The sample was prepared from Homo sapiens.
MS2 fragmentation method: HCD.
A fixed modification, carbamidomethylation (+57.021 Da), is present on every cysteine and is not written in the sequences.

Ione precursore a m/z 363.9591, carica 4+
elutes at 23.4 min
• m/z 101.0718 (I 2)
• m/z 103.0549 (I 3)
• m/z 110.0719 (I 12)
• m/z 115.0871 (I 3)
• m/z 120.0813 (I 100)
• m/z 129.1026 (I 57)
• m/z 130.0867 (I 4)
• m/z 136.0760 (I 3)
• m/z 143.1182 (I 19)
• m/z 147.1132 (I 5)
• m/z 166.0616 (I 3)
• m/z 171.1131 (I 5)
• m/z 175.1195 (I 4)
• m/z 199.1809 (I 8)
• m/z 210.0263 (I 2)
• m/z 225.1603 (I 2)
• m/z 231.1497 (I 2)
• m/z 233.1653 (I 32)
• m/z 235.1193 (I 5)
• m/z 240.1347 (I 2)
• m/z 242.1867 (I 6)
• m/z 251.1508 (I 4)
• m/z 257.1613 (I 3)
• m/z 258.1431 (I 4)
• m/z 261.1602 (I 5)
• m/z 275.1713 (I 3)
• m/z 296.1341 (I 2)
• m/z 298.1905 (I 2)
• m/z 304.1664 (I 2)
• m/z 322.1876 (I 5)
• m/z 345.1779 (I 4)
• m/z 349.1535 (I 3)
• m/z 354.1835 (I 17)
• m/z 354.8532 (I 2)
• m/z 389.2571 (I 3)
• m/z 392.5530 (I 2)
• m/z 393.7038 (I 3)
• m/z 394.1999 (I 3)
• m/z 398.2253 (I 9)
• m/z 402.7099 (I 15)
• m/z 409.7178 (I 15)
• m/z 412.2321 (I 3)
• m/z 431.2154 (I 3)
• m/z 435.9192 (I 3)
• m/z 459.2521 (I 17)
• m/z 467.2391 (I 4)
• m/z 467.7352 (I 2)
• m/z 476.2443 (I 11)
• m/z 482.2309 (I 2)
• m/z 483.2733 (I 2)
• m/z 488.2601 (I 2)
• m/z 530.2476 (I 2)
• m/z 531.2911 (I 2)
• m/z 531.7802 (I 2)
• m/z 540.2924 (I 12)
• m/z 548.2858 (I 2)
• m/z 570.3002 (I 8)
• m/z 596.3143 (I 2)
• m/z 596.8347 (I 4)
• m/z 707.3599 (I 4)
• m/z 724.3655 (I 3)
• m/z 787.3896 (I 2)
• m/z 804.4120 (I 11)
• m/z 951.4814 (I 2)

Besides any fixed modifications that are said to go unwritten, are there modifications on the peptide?
None to report.

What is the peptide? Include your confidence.
FILKFPHSAHQK
Certainty: confident
Close rivals: none found

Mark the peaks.
101.0718: imm Q
110.0719: imm H
120.0813: imm F
129.1026: y1-18
130.0867: y1-17
147.1132: y1
233.1653: a2
235.1193: PH internal
242.1867: LK internal
257.1613: y2-18
258.1431: y2-17
261.1602: b2
275.1713: y2
296.1341: HSA internal
345.1779: y6-18^2
354.1835: y6^2
389.2571: LKF internal
393.7038: y7-18^2
394.1999: y7-17^2
398.2253: y10^3
402.7099: y7^2
412.2321: y3
435.9192: y11^3
467.2391: y8-18^2
467.7352: y8-17^2
476.2443: y8^2
483.2733: y4
530.2476: PHSAH internal
531.2911: y9-18^2
531.7802: y9-17^2
540.2924: y9^2
570.3002: y5
596.8347: y10^2
707.3599: y6
787.3896: y7-17
804.4120: y7
951.4814: y8

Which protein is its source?
Large ribosomal subunit protein eL14 (RPL14, P50914), residues 60 to 71.

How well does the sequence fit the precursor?
m/z calculated: 363.9582. Resulting error: +2.4 ppm.

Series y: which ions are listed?
y1, y2, y3, y4, y5, y6, y7, y8, y9, y10 and y11.

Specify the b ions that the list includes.
b2.